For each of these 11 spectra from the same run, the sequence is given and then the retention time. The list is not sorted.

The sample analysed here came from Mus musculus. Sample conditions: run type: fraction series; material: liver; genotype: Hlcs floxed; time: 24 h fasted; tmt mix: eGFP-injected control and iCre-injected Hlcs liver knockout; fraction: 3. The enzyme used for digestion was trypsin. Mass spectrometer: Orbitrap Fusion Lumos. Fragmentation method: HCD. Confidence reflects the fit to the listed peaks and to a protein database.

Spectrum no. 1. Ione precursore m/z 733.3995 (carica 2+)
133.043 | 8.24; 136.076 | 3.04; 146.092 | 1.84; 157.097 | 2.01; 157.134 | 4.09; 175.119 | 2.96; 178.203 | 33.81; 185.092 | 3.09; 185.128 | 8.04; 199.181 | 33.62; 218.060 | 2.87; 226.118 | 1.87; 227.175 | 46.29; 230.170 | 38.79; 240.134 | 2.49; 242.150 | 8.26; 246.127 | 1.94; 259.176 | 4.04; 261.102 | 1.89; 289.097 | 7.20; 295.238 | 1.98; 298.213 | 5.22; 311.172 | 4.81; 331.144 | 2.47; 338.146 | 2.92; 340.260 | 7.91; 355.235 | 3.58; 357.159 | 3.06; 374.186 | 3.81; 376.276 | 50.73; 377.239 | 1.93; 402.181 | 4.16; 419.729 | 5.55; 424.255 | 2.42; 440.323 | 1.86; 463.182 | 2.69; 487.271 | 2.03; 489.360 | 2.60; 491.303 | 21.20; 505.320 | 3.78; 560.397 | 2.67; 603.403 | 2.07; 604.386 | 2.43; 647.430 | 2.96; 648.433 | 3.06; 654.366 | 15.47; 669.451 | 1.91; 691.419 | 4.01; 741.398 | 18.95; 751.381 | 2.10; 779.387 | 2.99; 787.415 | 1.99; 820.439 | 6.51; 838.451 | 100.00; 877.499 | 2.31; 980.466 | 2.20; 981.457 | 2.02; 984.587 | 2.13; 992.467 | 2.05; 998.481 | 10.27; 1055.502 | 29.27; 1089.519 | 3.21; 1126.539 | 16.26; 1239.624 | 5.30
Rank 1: ILLAGC[+57.0215]PSYDK[+229.1629]
Confidence: 99%
Fragment annotation:
* 133.043 = immonium C(cam)
* 136.076 = immonium Y
* 157.097 = internal PS-CO
* 157.134 = internal LA-CO
* 185.092 = internal PS
* 185.128 = internal LA
* 199.181 = a2
* 218.060 = internal GC[+57.0215]
* 227.175 = b2
* 230.170 = tag ion
* 242.150 = internal LAG
* 289.097 = internal AGC[+57.0215]
* 298.213 = internal LLA
* 340.260 = b3
* 355.235 = internal LLAG
* 376.276 = y1
* 402.181 = internal LAGC[+57.0215]
* 419.729 = y5++
* 463.182 = internal PSYD
* 491.303 = y2
* 654.366 = y3
* 741.398 = y4
* 820.439 = y5-H2O
* 838.451 = y5
* 980.466 = y6-H2O
* 981.457 = y6-NH3
* 998.481 = y6
* 1055.502 = y7
* 1126.539 = y8
* 1239.624 = y9
Recorded at 50.5 min

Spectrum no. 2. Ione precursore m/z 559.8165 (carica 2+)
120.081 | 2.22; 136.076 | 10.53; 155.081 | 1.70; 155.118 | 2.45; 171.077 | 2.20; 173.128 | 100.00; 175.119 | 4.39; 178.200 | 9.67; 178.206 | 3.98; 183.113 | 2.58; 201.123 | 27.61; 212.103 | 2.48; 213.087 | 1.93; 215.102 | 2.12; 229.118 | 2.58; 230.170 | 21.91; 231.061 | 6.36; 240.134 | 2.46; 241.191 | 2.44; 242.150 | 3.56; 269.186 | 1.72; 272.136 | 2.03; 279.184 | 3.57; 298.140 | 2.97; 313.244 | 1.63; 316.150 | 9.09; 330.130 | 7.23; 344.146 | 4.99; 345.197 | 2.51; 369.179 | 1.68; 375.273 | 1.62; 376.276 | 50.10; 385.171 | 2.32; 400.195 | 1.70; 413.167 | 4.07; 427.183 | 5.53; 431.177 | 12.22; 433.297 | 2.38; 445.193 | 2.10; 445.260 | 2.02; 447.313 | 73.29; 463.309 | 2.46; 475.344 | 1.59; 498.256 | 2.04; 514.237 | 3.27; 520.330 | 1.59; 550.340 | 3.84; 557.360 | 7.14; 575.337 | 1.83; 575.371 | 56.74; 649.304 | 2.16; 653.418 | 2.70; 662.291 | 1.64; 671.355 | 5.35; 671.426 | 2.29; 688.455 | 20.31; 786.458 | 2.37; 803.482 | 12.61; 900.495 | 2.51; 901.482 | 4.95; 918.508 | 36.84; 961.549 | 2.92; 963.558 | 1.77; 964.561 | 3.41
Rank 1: TVDDLQAK[+229.1629]
Confidence: 99%
Fragment annotation:
* 173.128 = a2
* 183.113 = b2-H2O
* 201.123 = b2
* 215.102 = internal VD
* 229.118 = internal DL
* 230.170 = tag ion
* 231.061 = internal DD
* 242.150 = internal LQ
* 298.140 = b3-H2O
* 316.150 = b3
* 330.130 = internal VDD
* 344.146 = internal DDL
* 376.276 = y1
* 413.167 = b4-H2O
* 431.177 = b4
* 447.313 = y2
* 557.360 = y3-H2O
* 575.371 = y3
* 671.426 = y4-NH3
* 688.455 = y4
* 786.458 = y5-NH3
* 803.482 = y5
* 900.495 = y6-H2O
* 901.482 = y6-NH3
* 918.508 = y6
Recorded at 28.6 min

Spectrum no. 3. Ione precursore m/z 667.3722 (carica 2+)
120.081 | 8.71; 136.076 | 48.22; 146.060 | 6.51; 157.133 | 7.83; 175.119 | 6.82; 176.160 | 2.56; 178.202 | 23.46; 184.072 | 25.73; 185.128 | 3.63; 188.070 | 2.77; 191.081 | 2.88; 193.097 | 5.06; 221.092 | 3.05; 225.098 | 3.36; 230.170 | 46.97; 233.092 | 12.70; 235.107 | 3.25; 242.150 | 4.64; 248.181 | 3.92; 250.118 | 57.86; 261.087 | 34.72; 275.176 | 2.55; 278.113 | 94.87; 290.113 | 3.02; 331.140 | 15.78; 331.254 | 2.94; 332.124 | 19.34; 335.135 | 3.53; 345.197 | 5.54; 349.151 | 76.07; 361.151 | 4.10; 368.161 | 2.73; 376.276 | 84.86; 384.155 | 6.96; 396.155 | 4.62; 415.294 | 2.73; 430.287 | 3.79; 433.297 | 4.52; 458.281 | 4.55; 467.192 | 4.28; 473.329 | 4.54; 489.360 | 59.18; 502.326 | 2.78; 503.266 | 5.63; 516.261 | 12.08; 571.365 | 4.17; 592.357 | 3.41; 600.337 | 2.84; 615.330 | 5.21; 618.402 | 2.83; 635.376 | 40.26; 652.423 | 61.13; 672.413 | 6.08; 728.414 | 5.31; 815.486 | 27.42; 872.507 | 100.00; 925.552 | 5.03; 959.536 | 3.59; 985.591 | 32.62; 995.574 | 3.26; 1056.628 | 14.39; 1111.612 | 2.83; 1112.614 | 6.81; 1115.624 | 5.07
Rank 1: NYAIGYYLK[+229.1629]
Confidence: 99%
Fragment annotation:
* 136.076 = immonium Y
* 157.133 = internal AI-CO
* 185.128 = internal AI
* 193.097 = internal GY-CO
* 221.092 = internal GY
* 230.170 = tag ion
* 235.107 = internal YA
* 242.150 = internal AIG
* 250.118 = a2
* 261.087 = b2-NH3
* 278.113 = b2
* 331.140 = b3-H2O
* 332.124 = b3-NH3
* 349.151 = b3
* 376.276 = y1
* 384.155 = internal GYY
* 489.360 = y2
* 652.423 = y3
* 815.486 = y4
* 872.507 = y5
* 985.591 = y6
* 1056.628 = y7
Recorded at 58.7 min

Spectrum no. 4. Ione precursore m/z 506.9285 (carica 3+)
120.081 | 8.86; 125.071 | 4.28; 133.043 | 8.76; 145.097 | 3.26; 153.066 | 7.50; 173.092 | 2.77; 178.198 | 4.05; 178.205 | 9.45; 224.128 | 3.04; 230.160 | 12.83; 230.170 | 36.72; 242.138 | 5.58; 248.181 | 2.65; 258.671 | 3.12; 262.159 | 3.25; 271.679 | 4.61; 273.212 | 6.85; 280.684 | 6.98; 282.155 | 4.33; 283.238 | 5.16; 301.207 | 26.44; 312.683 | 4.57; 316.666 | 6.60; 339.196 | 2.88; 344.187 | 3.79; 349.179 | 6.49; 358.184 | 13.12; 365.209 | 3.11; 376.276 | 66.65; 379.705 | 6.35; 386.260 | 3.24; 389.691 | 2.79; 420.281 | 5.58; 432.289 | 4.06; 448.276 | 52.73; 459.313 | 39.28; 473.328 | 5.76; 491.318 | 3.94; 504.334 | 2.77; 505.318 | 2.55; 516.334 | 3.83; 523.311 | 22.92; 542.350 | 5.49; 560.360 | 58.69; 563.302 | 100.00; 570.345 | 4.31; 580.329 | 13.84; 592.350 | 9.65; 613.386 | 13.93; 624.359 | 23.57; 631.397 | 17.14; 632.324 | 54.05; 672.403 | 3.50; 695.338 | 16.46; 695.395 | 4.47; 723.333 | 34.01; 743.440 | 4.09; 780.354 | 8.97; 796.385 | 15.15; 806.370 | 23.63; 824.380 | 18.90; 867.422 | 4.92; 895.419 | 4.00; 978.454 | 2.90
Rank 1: [+229.1629]-AFDC[+57.0215]TATM[+15.9949]K[+229.1629]
Confidence: 99%
Fragment annotation:
* 120.081 = immonium F
* 133.043 = immonium C(cam)
* 145.097 = internal TA-CO
* 173.092 = internal TA
* 230.160 = y2-CH4SO++
* 230.170 = tag ion
* 262.159 = y2++
* 273.212 = a1
* 280.684 = y3-CH4SO++
* 301.207 = b1
* 312.683 = y3++
* 339.196 = y4-H2O++
* 376.276 = y1
* 420.281 = a2
* 448.276 = b2
* 459.313 = y2-CH4SO
* 523.311 = y2
* 560.360 = y3-CH4SO
* 563.302 = b3
* 624.359 = y3
* 631.397 = y4-CH4SO
* 695.338 = a4
* 695.395 = y4
* 723.333 = b4
* 796.385 = a5
* 806.370 = b5-H2O
* 824.380 = b5
* 867.422 = a6
* 895.419 = b6
* 978.454 = b7-H2O
Recorded at 39.6 min

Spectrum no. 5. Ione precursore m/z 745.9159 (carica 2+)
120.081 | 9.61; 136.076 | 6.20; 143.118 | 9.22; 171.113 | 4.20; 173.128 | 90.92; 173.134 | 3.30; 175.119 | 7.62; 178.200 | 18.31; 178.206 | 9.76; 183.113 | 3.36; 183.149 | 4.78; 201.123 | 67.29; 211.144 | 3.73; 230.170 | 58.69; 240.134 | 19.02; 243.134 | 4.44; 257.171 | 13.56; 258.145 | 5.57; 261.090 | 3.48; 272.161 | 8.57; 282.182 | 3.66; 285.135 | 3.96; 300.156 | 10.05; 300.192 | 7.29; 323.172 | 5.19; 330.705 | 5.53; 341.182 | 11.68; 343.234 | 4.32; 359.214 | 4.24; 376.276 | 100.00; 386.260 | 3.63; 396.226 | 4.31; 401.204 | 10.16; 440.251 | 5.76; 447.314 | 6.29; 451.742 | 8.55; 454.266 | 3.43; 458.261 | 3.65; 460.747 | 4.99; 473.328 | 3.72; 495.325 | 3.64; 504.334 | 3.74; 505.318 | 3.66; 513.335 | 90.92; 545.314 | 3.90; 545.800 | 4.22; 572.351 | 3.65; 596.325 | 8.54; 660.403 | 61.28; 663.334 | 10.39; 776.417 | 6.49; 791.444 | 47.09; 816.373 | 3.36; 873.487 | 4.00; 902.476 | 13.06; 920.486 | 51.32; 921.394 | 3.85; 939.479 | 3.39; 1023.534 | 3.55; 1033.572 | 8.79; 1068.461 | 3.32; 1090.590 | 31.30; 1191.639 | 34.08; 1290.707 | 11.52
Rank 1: TVVTGIEMFHK[+229.1629]
Confidence: 99%
Fragment annotation:
* 120.081 = immonium F
* 143.118 = internal GI-CO
* 171.113 = internal GI
* 173.128 = a2
* 183.113 = b2-H2O
* 201.123 = b2
* 230.170 = tag ion
* 240.134 = internal VTG-H2O
* 243.134 = internal IE
* 258.145 = internal VTG
* 261.090 = internal EM
* 272.161 = internal TGI
* 282.182 = b3-H2O
* 285.135 = internal FH
* 300.156 = internal GIE
* 300.192 = b3
* 376.276 = y1
* 401.204 = internal TGIE
* 440.251 = b5-H2O
* 451.742 = y5-H2O++
* 458.261 = b5
* 460.747 = y5++
* 495.325 = y2-H2O
* 513.335 = y2
* 545.800 = y7++
* 596.325 = y8++
* 660.403 = y3
* 791.444 = y4
* 902.476 = y5-H2O
* 920.486 = y5
* 1033.572 = y6
* 1090.590 = y7
* 1191.639 = y8
* 1290.707 = y9
Recorded at 55.8 min

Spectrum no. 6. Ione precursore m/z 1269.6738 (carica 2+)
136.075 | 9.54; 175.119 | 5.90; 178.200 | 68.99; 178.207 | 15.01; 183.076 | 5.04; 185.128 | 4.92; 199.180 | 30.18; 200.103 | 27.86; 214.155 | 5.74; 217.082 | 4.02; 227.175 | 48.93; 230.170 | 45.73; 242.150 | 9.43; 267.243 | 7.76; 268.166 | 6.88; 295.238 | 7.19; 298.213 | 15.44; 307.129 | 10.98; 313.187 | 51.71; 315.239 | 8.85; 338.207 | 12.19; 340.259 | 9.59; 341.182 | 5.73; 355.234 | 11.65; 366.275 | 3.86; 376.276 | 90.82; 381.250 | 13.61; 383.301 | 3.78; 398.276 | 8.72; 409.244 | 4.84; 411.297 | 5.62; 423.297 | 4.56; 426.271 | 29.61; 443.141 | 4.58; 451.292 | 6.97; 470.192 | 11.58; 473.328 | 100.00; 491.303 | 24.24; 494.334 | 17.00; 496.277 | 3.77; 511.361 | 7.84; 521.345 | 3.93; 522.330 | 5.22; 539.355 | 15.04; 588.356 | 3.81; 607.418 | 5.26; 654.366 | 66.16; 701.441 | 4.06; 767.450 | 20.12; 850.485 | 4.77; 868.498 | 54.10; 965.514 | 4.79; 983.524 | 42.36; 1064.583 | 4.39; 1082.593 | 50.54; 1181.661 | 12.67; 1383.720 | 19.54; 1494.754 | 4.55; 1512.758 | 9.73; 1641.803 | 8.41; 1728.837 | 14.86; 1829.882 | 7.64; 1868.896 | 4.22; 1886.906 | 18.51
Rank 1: LLAQLLGTSEEDSVVDTIYDK[+229.1629]
Confidence: 99%
Fragment annotation:
* 136.075 = immonium Y
* 185.128 = internal LA
* 199.180 = a2
* 200.103 = internal AQ
* 214.155 = internal QL-CO
* 217.082 = internal SE
* 227.175 = b2
* 230.170 = tag ion
* 242.150 = internal QL
* 298.213 = b3
* 313.187 = internal LAQ
* 355.234 = internal QLL
* 376.276 = y1
* 398.276 = a4
* 409.244 = b4-NH3
* 426.271 = b4
* 491.303 = y2
* 511.361 = a5
* 521.345 = b5-H2O
* 522.330 = b5-NH3
* 539.355 = b5
* 654.366 = y3
* 767.450 = y4
* 850.485 = y5-H2O
* 868.498 = y5
* 965.514 = y6-H2O
* 983.524 = y6
* 1064.583 = y7-H2O
* 1082.593 = y7
* 1181.661 = y8
* 1383.720 = y10
* 1494.754 = y11-H2O
* 1512.758 = y11
* 1641.803 = y12
* 1728.837 = y13
* 1829.882 = y14
* 1868.896 = y15-H2O
* 1886.906 = y15
Recorded at 72.2 min

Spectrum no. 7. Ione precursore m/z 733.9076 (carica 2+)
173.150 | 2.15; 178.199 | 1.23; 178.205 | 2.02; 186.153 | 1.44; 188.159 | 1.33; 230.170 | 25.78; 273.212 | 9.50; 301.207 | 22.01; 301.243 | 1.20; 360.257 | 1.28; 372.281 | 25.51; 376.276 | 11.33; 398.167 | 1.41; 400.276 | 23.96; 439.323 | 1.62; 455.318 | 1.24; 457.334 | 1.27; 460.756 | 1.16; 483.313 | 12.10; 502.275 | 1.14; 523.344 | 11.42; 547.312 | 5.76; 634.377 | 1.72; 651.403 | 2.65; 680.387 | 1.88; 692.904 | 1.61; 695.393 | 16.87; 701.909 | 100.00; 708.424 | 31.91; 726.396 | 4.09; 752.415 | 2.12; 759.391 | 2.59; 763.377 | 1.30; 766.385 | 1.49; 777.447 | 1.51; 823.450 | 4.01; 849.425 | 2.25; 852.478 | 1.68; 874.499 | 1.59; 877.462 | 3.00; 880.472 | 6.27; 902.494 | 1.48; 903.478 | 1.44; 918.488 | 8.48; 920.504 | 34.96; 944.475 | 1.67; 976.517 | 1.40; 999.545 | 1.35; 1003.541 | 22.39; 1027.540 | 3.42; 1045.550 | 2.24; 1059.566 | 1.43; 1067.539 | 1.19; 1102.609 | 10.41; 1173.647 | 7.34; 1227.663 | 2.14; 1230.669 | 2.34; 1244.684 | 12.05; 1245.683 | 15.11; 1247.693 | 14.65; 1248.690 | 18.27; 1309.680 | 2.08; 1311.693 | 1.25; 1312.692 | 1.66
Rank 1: [+229.1629]-AVM[+15.9949]PDGQFK[+229.1629]
Confidence: 99%
Fragment annotation:
* 230.170 = tag ion
* 273.212 = a1
* 301.207 = b1
* 372.281 = a2
* 376.276 = y1
* 398.167 = internal PDGQ
* 400.276 = b2
* 460.756 = y6++
* 483.313 = b3-CH4SO
* 523.344 = y2
* 547.312 = b3
* 634.377 = y3-NH3
* 651.403 = y3
* 695.393 = b5-CH4SO
* 701.909 = prec-CH4SO++
* 708.424 = y4
* 752.415 = b6-CH4SO
* 759.391 = b5
* 823.450 = y5
* 880.472 = b7-CH4SO
* 902.494 = y6-H2O
* 903.478 = y6-NH3
* 920.504 = y6
* 944.475 = b7
* 1003.541 = y7-CH4SO
* 1027.540 = b8-CH4SO
* 1067.539 = y7
* 1102.609 = y8-CH4SO
Recorded at 41.7 min

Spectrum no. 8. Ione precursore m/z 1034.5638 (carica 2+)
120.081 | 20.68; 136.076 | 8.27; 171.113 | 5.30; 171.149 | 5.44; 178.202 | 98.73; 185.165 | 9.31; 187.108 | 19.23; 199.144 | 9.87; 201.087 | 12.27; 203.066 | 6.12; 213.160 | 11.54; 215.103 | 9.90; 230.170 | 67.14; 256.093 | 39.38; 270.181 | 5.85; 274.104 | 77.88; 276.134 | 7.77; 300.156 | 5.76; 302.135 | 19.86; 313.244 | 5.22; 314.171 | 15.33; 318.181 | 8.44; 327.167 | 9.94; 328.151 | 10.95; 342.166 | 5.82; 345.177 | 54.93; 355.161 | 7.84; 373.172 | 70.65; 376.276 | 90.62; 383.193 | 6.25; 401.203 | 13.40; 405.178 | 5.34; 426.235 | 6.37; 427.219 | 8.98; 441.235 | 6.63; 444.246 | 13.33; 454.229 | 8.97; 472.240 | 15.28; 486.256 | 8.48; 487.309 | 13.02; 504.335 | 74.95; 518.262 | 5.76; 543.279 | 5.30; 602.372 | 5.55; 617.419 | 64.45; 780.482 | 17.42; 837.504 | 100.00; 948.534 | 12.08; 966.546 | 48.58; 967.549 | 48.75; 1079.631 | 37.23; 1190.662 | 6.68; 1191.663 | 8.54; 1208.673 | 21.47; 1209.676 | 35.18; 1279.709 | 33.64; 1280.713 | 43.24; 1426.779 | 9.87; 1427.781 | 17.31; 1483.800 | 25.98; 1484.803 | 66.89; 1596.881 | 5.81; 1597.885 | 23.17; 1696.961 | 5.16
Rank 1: ASDVVLGFAELEGYLQK[+229.1629]
Confidence: 99%
Fragment annotation:
* 120.081 = immonium F
* 136.076 = immonium Y
* 171.113 = internal LG
* 171.149 = internal VV-CO
* 185.165 = internal VL-CO
* 187.108 = internal DV-CO
* 199.144 = internal VV
* 201.087 = internal AE
* 203.066 = internal SD
* 213.160 = internal VL
* 215.103 = internal DV
* 230.170 = tag ion
* 256.093 = b3-H2O
* 270.181 = internal VLG
* 274.104 = b3
* 276.134 = internal GFA
* 300.156 = internal LEG
* 302.135 = internal SDV
* 314.171 = internal DVV
* 318.181 = internal LGF
* 345.177 = a4
* 355.161 = b4-H2O
* 373.172 = b4
* 376.276 = y1
* 401.203 = internal SDVV
* 405.178 = internal GFAE
* 444.246 = a5
* 454.229 = b5-H2O
* 472.240 = b5
* 487.309 = y2-NH3
* 504.335 = y2
* 617.419 = y3
* 780.482 = y4
* 837.504 = y5
* 948.534 = y6-H2O
* 966.546 = y6
* 967.549 = y6 13C
* 1079.631 = y7
* 1190.662 = y8-H2O
* 1191.663 = y8-H2O 13C
* 1208.673 = y8
* 1279.709 = y9
* 1280.713 = y9 13C
* 1426.779 = y10
* 1483.800 = y11
* 1596.881 = y12
Recorded at 77.5 min

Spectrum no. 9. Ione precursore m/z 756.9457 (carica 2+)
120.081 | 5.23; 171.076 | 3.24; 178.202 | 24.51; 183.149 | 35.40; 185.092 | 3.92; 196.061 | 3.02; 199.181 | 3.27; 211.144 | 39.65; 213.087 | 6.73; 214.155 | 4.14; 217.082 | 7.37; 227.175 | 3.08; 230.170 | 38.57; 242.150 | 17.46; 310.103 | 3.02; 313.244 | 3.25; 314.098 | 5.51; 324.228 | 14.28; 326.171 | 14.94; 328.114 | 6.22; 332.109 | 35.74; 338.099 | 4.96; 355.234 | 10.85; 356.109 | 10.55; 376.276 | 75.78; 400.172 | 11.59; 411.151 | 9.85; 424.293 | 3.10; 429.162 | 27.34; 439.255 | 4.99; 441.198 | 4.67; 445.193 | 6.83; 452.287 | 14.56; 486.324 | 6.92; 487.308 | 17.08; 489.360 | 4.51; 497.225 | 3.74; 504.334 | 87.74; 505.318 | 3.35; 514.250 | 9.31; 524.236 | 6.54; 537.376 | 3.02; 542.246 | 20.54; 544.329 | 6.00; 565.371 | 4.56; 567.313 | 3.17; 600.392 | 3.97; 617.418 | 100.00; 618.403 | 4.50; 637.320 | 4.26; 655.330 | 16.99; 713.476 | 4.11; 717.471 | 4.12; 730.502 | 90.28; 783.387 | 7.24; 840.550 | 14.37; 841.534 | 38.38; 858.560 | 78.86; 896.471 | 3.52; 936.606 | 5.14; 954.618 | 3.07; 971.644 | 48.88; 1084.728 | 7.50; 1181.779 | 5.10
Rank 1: TDDPLLQLLQK[+229.1629]
Confidence: 99%
Fragment annotation:
* 183.149 = internal PL-CO
* 185.092 = internal DP-CO
* 199.181 = internal LL-CO
* 211.144 = internal PL
* 213.087 = internal DP
* 214.155 = internal LQ-CO
* 217.082 = b2
* 227.175 = internal LL
* 230.170 = tag ion
* 242.150 = internal LQ
* 314.098 = b3-H2O
* 324.228 = internal PLL
* 326.171 = internal DPL
* 328.114 = internal DDP
* 332.109 = b3
* 355.234 = internal LLQ
* 376.276 = y1
* 411.151 = b4-H2O
* 429.162 = b4
* 439.255 = internal DPLL
* 441.198 = internal DDPL
* 452.287 = internal PLLQ
* 486.324 = y6++
* 487.308 = y2-NH3
* 504.334 = y2
* 514.250 = a5
* 524.236 = b5-H2O
* 542.246 = b5
* 565.371 = internal PLLQL
* 600.392 = y3-NH3
* 617.418 = y3
* 637.320 = b6-H2O
* 655.330 = b6
* 713.476 = y4-NH3
* 730.502 = y4
* 783.387 = b7
* 841.534 = y5-NH3
* 858.560 = y5
* 896.471 = b8
* 954.618 = y6-NH3
* 971.644 = y6
* 1084.728 = y7
* 1181.779 = y8
Recorded at 71.6 min

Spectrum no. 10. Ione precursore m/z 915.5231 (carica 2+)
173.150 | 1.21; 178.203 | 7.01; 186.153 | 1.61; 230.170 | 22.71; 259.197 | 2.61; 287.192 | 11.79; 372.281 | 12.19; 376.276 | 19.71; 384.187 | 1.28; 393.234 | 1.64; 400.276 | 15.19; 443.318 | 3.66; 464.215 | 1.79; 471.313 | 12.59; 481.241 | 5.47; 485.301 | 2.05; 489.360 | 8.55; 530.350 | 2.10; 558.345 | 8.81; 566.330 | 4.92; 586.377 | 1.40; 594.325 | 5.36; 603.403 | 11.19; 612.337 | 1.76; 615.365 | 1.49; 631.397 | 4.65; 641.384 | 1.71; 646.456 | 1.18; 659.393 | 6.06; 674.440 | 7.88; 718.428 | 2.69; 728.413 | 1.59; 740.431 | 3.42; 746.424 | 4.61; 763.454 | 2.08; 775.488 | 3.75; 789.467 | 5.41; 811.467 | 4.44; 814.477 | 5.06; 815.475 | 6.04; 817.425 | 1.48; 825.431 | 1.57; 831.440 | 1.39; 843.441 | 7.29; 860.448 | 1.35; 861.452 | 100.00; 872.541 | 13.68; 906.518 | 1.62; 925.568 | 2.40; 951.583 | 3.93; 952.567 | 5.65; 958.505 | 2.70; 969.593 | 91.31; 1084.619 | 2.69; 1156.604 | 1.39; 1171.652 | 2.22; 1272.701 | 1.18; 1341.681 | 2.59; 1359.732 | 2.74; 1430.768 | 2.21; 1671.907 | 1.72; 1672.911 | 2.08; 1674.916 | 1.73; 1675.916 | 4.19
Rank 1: [+229.1629]-GIASTSDPPTANIK[+229.1629]
Confidence: 99%
Fragment annotation:
* 230.170 = tag ion
* 259.197 = a1
* 287.192 = b1
* 372.281 = a2
* 376.276 = y1
* 384.187 = internal PTAN
* 400.276 = b2
* 443.318 = a3
* 471.313 = b3
* 481.241 = internal PPTAN
* 485.301 = y7++
* 489.360 = y2
* 530.350 = a4
* 558.345 = b4
* 586.377 = y3-NH3
* 594.325 = internal PPTANI
* 603.403 = y3
* 631.397 = a5
* 641.384 = b5-H2O
* 659.393 = b5
* 674.440 = y4
* 718.428 = a6
* 728.413 = b6-H2O
* 746.424 = b6
* 775.488 = y5
* 843.441 = b7-H2O
* 861.452 = b7
* 872.541 = y6
* 906.518 = prec-H2O++
* 951.583 = y7-H2O
* 952.567 = y7-NH3
* 958.505 = b8
* 969.593 = y7
* 1084.619 = y8
* 1156.604 = b10
* 1171.652 = y9
* 1272.701 = y10
* 1341.681 = b12
* 1359.732 = y11
* 1430.768 = y12
Recorded at 45.6 min

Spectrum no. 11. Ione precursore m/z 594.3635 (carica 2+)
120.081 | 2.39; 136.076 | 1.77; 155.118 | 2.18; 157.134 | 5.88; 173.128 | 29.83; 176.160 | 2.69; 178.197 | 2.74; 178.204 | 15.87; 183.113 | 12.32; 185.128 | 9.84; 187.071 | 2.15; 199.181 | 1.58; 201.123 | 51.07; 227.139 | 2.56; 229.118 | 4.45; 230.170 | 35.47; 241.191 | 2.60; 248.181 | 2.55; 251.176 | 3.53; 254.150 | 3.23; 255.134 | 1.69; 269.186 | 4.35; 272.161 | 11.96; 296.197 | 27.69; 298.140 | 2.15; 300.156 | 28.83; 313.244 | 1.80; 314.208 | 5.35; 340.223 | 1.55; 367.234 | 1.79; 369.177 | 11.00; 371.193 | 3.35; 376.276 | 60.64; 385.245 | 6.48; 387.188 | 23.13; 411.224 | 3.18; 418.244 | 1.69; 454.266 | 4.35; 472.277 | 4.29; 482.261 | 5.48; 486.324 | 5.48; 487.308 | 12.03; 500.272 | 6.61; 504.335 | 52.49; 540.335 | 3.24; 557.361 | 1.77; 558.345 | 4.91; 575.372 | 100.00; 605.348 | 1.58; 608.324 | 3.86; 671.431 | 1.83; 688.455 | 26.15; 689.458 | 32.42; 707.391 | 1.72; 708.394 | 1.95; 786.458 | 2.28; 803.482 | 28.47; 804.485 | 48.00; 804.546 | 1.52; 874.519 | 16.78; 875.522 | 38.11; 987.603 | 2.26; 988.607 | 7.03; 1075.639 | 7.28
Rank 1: ISLADIAQK[+229.1629]
Confidence: 99%
Fragment annotation:
* 157.134 = internal LA-CO
* 173.128 = a2
* 183.113 = b2-H2O
* 185.128 = internal LA
* 187.071 = internal AD
* 201.123 = b2
* 229.118 = internal DI
* 230.170 = tag ion
* 254.150 = internal SLA-H2O
* 272.161 = internal SLA
* 296.197 = b3-H2O
* 300.156 = internal LAD
* 314.208 = b3
* 367.234 = b4-H2O
* 371.193 = internal ADIA
* 376.276 = y1
* 385.245 = b4
* 387.188 = internal SLAD
* 472.277 = a5
* 482.261 = b5-H2O
* 486.324 = y2-H2O
* 487.308 = y2-NH3
* 500.272 = b5
* 504.335 = y2
* 557.361 = y3-H2O
* 558.345 = y3-NH3
* 575.372 = y3
* 671.431 = y4-NH3
* 688.455 = y4
* 786.458 = y5-NH3
* 803.482 = y5
* 874.519 = y6
* 987.603 = y7
Recorded at 57.7 min